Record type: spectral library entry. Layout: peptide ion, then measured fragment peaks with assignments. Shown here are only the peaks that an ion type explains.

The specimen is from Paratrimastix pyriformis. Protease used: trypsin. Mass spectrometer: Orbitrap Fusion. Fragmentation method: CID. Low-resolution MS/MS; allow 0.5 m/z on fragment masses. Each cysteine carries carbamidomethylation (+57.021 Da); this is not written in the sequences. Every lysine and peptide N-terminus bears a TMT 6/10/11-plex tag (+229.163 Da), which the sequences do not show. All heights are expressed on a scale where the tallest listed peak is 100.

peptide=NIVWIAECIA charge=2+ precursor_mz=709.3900
363.2 14 y3
457.3 13 b2
474.3 27 y4-H2O
492.4 15 y4
528.3 10 a3
556.1 33 b3
563.0 100 y5
676.3 24 y6
700.4 59 precursor-H2O++
742.4 26 b4
855.5 75 b5
862.5 20 y7
926.7 20 b6
1055.6 32 b7
1215.7 14 b8
1216.6 10 b8 isotope
Probability correct: 99%

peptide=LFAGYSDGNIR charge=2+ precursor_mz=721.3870
315.4 9 a1
343.4 24 b1
442.4 6 y4-NH3
459.3 100 y4
462.4 6 a2
490.3 18 b2
543.3 6 b3-H2O
561.4 15 b3
618.4 13 b4
661.3 10 y6
712.4 32 precursor-H2O++
753.5 6 a5
781.5 18 b5
868.5 9 b6
881.4 14 y8
952.5 28 y9
983.5 70 b7
1099.6 44 y10
1154.7 16 b9
Probability correct: 99%